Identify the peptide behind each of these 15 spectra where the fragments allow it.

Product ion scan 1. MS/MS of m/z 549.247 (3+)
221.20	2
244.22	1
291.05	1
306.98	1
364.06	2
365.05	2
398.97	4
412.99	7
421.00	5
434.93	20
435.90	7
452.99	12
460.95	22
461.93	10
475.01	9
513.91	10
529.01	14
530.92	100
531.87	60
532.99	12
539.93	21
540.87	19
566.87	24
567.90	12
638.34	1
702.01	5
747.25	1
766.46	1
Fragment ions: none
Proposed sequence: SSSSYRDSYFQYR - 90%
Intensity explained: 0% | Protein: Anaphase-promoting complex subunit SWM1 (SWM1, Q12379) | Protein's organism: Saccharomyces cerevisiae

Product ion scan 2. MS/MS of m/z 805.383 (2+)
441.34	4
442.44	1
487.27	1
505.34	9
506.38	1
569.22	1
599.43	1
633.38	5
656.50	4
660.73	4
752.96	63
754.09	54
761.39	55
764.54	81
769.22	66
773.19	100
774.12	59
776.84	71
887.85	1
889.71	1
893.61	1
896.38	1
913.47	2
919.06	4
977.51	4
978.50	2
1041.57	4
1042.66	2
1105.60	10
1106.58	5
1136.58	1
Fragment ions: none
Proposed sequence: no peptide assigned

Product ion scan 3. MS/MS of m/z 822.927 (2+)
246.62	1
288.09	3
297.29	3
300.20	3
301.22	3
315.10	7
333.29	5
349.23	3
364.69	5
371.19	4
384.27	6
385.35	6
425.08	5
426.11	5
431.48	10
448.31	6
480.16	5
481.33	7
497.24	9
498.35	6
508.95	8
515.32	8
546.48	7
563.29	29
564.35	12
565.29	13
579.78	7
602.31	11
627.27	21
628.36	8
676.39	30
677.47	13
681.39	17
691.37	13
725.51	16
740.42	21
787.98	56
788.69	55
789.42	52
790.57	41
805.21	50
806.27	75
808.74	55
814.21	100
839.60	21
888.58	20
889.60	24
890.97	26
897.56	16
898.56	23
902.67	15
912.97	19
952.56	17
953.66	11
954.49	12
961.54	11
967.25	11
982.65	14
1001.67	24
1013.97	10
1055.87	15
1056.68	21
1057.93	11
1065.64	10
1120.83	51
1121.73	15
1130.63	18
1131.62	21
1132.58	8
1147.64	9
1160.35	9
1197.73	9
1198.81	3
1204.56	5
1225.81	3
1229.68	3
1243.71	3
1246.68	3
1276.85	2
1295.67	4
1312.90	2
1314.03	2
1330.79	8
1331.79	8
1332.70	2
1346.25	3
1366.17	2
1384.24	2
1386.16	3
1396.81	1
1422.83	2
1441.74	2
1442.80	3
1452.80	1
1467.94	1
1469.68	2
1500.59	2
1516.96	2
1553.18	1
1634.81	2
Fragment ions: 333.29 = y3, 448.31 = y4, 563.29 = y5, 676.39 = y6, 789.42 = y7, 888.58 = y8, 1001.67 = y9, 1130.63 = y10, 1243.71 = y11, 1330.79 = y12, 515.32 = b4, 1197.73 = b10, 1441.74 = b12, 1225.81 = y11-H2O, 297.29 = b2-H2O, 384.27 = b3-H2O, 385.35 = b3-NH3, 497.24 = b4-H2O, 627.27 = b5-NH3, 740.42 = b6-NH3, 952.56 = b8-NH3, 1065.64 = b9-NH3, 1295.67 = b11-NH3, 814.21 = precursor-H2O 2+, 564.35 = y5 M+1, 628.36 = b5-NH3 M+1, 677.47 = y6 M+1, 953.66 = b8-NH3 M+1, 1198.81 = b10 M+1, 1331.79 = y12 M+1
Proposed sequence: QWSIEIVLLDDEGK - 99%
Intensity explained: 34% | Protein: Transcription initiation factor TFIID subunit 14 (TAF14, P35189) | Protein's organism: Saccharomyces cerevisiae

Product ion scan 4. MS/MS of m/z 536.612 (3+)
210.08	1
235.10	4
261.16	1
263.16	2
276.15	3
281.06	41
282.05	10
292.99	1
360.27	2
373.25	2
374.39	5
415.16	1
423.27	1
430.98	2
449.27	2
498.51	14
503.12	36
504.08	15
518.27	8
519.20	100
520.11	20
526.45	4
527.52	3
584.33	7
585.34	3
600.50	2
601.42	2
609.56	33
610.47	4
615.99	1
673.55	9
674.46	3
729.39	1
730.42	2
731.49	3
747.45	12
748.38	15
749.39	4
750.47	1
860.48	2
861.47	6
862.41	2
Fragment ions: 584.33 = y5, 860.48 = y7, 609.56 = y10 2+, 673.55 = y11 2+, 498.51 = y12 3+, 263.16 = b2, 585.34 = b5, 748.38 = b6, 861.47 = b7, 600.50 = y10-H2O 2+, 235.10 = a2, 749.39 = b6 M+1, 862.41 = b7 M+1
Proposed sequence: DFKPPYIYSHVNK - 99%
Intensity explained: 27% | Protein: SWI/SNF global transcription activator complex subunit SWP82 (SWP82, P43554) | Protein's organism: Saccharomyces cerevisiae

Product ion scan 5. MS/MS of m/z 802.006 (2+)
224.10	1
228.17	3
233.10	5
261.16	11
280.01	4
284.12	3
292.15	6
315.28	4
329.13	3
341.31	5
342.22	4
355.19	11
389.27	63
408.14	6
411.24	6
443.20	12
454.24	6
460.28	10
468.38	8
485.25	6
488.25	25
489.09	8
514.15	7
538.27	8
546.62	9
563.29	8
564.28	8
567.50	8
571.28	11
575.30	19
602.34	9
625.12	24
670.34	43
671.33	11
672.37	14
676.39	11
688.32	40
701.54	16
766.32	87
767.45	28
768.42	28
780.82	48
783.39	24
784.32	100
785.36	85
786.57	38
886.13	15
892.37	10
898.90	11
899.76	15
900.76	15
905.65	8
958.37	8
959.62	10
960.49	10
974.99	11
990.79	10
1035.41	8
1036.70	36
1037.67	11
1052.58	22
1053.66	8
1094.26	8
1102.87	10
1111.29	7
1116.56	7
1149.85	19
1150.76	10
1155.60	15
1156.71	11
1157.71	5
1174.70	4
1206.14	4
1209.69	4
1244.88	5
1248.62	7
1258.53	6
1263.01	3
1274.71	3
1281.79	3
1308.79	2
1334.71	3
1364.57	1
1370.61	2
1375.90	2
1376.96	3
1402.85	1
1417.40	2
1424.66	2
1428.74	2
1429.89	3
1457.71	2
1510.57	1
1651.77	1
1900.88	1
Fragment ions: 672.37 = y6, 786.57 = y7, 899.76 = y8, 1036.70 = y9, 1149.85 = y10, 575.30 = y10 2+, 1263.01 = y11, 1375.90 = y12, 688.32 = y12 2+, 454.24 = b4, 567.50 = b5, 768.42 = y7-H2O, 676.39 = a6, 1037.67 = y9 M+1, 1150.76 = y10 M+1
Proposed sequence: VQLLLHINSILLAR - 99%
Intensity explained: 21% | Protein: Transcription regulatory protein SNF11 (SNF11, P38956) | Protein's organism: Saccharomyces cerevisiae

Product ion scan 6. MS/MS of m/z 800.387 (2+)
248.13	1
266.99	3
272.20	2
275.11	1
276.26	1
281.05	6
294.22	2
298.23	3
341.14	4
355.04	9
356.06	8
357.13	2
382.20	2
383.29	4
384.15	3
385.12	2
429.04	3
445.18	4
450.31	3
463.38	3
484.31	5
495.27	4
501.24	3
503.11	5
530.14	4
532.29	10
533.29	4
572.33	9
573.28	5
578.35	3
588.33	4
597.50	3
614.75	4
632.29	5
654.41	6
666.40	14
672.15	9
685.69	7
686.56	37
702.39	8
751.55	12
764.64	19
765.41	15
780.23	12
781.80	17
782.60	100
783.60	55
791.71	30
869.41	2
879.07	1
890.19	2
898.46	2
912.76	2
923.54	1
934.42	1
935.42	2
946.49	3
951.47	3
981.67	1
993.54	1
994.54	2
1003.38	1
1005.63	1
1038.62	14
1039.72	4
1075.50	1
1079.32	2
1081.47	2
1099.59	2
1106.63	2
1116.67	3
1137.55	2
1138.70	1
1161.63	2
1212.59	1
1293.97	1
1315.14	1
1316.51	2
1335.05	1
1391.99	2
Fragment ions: 484.31 = y4, 597.50 = y5, 654.41 = y6, 951.47 = y8, 1038.62 = y9, 1137.55 = y10, 463.38 = b4, 946.49 = b8, 1116.67 = b10, 298.23 = b3-H2O, 445.18 = b4-H2O, 791.71 = precursor-H2O 2+, 1039.72 = y9 M+1, 1138.70 = y10 M+1
Proposed sequence: DVTFVSHC[+57.0215]GIAHTR - 90%
Intensity explained: 15% | Protein: Glutamine--fructose-6-phosphate aminotransferase [isomerizing] (GFA1, P14742) | Protein's organism: Saccharomyces cerevisiae

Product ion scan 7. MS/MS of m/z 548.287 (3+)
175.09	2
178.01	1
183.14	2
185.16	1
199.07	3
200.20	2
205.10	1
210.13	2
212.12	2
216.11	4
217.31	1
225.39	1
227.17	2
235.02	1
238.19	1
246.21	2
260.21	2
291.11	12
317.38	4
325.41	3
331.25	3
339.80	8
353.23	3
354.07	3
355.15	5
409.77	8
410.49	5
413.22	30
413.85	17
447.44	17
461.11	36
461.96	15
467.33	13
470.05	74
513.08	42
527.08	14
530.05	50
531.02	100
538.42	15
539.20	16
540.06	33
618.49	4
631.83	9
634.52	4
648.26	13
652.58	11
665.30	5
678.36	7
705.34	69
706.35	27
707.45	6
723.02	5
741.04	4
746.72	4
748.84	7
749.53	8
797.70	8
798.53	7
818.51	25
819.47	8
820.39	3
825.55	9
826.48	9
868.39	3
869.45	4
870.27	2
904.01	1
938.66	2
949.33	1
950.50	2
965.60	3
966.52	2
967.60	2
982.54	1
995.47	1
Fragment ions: 260.21 = y2, 648.26 = y5, 705.34 = y6, 818.51 = y7, 409.77 = y7 2+, 965.60 = y8, 540.06 = y9 2+, 353.23 = b3, 467.33 = b4, 678.36 = b6, 339.80 = b6 2+, 825.55 = b7, 413.22 = b7 2+, 470.05 = b8 2+, 748.84 = b13 2+, 706.35 = y6 M+1, 819.47 = y7 M+1, 966.52 = y8 M+1
Proposed sequence: RVPNPNFLGNC[+57.0215]NIK - 99%
Intensity explained: 41% | Protein: SWI/SNF global transcription activator complex subunit SWP82 (SWP82, P43554) | Protein's organism: Saccharomyces cerevisiae

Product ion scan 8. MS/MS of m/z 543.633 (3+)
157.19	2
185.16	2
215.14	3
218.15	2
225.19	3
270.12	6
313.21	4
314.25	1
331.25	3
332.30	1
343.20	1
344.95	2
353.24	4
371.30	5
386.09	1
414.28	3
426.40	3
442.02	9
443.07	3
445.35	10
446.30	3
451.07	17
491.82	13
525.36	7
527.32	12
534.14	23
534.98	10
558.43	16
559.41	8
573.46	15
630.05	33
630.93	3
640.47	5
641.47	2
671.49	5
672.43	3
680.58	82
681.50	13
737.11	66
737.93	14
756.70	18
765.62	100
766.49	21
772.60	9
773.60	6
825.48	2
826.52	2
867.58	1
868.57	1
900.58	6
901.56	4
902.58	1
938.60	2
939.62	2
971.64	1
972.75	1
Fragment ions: 630.05 = y11 2+, 680.58 = y12 2+, 737.11 = y13 2+, 491.82 = y13 3+, 765.62 = y14 2+, 157.19 = b2, 270.12 = b3, 371.30 = b4, 756.70 = y14-H2O 2+, 353.24 = b4-H2O, 573.46 = y5 or y10 2+
Proposed sequence: VGLTLDNIDDINKAK - 99%
Intensity explained: 58% | Protein: Actin-like protein ARP9 (ARP9, Q05123) | Protein's organism: Saccharomyces cerevisiae

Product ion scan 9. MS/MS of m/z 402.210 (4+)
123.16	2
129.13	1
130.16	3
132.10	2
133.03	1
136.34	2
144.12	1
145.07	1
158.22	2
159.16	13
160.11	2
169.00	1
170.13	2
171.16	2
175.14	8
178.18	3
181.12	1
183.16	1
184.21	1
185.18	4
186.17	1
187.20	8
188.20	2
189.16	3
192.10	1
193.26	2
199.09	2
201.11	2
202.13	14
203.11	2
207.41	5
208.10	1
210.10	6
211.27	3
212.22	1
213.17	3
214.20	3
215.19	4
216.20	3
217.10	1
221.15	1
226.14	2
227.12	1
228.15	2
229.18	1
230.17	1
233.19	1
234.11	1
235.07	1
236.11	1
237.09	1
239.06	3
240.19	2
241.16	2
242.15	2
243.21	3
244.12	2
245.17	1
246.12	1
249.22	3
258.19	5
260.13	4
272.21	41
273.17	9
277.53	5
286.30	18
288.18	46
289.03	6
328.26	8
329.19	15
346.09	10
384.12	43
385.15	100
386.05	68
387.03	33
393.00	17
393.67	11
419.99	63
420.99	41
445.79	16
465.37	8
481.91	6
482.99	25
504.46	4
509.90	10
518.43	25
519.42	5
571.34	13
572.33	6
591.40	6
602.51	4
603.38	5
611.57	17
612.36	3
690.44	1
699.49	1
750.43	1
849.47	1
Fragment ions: 175.14 = y1, 346.09 = y6 2+, 518.43 = y9 2+, 571.34 = b5, 286.30 = b5 2+, 393.67 = b7 2+, 328.26 = a3
Proposed sequence: LKNSKSQEDISNSR - 98%
Intensity explained: 11% | Protein: Serine/threonine-protein kinase BCK1/SLK1/SSP31 (BCK1, Q01389) | Protein's organism: Saccharomyces cerevisiae

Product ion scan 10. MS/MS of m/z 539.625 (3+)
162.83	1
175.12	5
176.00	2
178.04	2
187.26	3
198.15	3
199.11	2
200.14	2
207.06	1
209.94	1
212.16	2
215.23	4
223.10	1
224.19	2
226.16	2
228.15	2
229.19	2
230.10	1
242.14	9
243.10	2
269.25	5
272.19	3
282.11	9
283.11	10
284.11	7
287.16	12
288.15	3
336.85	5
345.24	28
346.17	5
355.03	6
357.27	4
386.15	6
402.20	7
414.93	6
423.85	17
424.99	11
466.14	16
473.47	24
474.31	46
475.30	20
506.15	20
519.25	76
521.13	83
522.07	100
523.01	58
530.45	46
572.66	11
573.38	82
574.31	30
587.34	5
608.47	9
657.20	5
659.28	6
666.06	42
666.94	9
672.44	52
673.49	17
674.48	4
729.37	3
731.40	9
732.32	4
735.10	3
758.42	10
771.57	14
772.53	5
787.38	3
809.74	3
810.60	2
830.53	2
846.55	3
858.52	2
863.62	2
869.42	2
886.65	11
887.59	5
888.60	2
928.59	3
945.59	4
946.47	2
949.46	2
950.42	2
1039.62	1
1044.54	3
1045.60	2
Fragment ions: 175.12 = y1, 402.20 = y3, 731.40 = y6, 573.38 = y10 2+, 272.19 = b3, 886.65 = b9, 608.47 = b12 2+, 345.24 = a4, 732.32 = y6 M+1, 887.59 = b9 M+1
Proposed sequence: LASTVANQTISENIR - 85%
Intensity explained: 15% | Protein: Transcription initiation factor TFIID subunit 11 (TAF11, Q04226) | Protein's organism: Saccharomyces cerevisiae

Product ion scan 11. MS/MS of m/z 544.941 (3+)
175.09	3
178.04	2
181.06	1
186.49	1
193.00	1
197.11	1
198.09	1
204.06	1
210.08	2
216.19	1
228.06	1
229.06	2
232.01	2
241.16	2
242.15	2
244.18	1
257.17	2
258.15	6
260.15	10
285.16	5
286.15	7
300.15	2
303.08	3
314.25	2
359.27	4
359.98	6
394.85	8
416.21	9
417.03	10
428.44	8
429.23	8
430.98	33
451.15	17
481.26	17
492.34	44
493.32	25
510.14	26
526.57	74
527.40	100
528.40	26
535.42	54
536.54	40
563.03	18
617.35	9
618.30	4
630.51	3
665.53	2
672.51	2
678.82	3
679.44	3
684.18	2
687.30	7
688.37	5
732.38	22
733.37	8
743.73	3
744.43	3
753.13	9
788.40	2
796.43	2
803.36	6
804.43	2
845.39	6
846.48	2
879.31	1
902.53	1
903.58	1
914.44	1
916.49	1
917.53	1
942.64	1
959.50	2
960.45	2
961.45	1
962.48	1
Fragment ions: 260.15 = y2, 617.35 = y6, 732.38 = y7, 845.39 = y8, 753.13 = y14 2+, 258.15 = b2, 359.27 = b6 2+, 394.85 = b7 2+, 451.15 = b8 2+, 687.30 = b13 2+, 241.16 = b2-NH3, 618.30 = y6 M+1, 733.37 = y7 M+1, 846.48 = y8 M+1
Proposed sequence: KEDKSEAIDGNGEIK - 99%
Intensity explained: 16% | Protein: Transcription regulatory protein SNF2 (SNF2, P22082) | Protein's organism: Saccharomyces cerevisiae

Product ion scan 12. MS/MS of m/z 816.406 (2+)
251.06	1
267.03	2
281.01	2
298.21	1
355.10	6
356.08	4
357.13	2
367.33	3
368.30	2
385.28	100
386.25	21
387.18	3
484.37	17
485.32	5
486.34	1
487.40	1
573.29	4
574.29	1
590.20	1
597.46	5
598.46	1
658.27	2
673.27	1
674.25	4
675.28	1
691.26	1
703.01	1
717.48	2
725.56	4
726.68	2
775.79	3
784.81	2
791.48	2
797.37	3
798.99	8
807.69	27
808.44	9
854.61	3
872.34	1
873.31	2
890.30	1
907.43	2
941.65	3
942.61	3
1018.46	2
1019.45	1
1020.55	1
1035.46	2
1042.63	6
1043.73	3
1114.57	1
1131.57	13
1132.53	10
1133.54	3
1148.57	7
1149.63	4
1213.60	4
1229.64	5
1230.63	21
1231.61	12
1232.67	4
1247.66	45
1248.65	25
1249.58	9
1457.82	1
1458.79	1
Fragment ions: 385.28 = y3, 484.37 = y4, 597.46 = y5, 725.56 = y6, 854.61 = y7, 941.65 = y8, 1042.63 = y9, 907.43 = b8, 1035.46 = b9, 1148.57 = b10, 1247.66 = b11, 367.33 = y3-H2O, 573.29 = b5-NH3, 674.25 = b6-NH3, 1131.57 = b10-NH3, 1229.64 = b11-H2O, 1230.63 = b11-NH3, 807.69 = precursor-H2O 2+, 386.25 = y3 M+1, 485.32 = y4 M+1, 574.29 = b5-NH3 M+1, 598.46 = y5 M+1, 675.28 = b6-NH3 M+1, 726.68 = y6 M+1, 1043.73 = y9 M+1, 1132.53 = b10-NH3 M+1, 1149.63 = b10 M+1, 1231.61 = b11-NH3 M+1, 1248.65 = b11 M+1
Proposed sequence: QAM[+15.9949]NETSEQLVPIR - 99%
Intensity explained: 79% | Protein: SWI/SNF chromatin-remodeling complex subunit SNF5 (SNF5, P18480) | Protein's organism: Saccharomyces cerevisiae

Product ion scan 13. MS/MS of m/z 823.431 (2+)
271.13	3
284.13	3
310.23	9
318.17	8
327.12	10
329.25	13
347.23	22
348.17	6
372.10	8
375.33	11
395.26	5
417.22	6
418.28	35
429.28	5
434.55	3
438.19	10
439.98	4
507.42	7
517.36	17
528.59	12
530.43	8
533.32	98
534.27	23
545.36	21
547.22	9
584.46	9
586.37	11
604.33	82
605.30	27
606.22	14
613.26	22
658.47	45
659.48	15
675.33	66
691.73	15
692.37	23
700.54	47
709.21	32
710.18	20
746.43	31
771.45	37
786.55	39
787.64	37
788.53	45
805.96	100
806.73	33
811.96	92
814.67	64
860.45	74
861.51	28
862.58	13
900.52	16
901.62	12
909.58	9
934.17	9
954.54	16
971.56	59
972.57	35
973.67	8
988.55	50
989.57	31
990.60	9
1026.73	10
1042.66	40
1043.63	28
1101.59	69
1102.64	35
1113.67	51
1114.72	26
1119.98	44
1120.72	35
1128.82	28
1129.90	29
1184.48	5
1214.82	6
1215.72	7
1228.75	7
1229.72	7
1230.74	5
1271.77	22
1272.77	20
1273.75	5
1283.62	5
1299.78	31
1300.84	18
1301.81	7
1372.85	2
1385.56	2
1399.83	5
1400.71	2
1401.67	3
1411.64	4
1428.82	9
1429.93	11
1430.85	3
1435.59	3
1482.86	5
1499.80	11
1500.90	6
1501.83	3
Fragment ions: none
Proposed sequence: unassigned

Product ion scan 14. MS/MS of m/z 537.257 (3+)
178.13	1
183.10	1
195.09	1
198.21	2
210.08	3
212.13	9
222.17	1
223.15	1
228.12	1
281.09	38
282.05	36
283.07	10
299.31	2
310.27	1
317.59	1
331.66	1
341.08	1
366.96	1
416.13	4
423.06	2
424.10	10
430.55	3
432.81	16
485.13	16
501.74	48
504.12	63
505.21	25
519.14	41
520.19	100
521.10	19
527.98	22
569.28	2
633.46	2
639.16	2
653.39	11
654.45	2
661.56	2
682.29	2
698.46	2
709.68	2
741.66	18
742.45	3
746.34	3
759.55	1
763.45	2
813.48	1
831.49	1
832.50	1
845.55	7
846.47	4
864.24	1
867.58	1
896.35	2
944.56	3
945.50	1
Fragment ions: 746.34 = y6, 741.66 = y12 2+, 432.81 = b7 2+, 424.10 = b7-NH3 2+ or b7-H2O 2+
Proposed sequence: KSEENEM[+15.9949]IKPM[+15.9949]NK - 90%
Intensity explained: 9% | Protein: SWI/SNF global transcription activator complex subunit SWP82 (SWP82, P43554) | Protein's organism: Saccharomyces cerevisiae

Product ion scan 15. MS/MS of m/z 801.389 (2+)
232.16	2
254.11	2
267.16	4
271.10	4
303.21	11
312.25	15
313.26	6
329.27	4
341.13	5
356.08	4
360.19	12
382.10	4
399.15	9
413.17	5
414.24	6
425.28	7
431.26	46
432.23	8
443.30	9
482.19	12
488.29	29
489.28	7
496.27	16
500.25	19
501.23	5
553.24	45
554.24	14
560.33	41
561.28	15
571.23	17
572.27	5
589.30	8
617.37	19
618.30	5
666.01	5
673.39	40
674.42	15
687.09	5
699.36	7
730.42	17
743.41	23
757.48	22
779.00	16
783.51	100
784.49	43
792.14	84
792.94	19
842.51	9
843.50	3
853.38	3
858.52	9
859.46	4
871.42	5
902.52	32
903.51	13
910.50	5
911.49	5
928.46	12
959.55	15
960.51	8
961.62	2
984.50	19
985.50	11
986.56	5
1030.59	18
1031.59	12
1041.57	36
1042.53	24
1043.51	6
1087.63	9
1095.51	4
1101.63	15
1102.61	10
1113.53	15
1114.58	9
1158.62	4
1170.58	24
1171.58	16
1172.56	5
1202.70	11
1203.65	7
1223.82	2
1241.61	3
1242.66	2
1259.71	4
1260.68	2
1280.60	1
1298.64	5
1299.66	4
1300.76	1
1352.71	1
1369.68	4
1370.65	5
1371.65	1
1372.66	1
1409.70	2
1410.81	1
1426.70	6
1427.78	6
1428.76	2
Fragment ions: none
Proposed sequence: unknown

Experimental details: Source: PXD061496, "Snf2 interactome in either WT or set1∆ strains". Sample from Saccharomyces cerevisiae. The peptides result from digestion with trypsin. Recorded on Orbitrap Fusion. Fragment masses are of low resolution, good to about 0.5 m/z.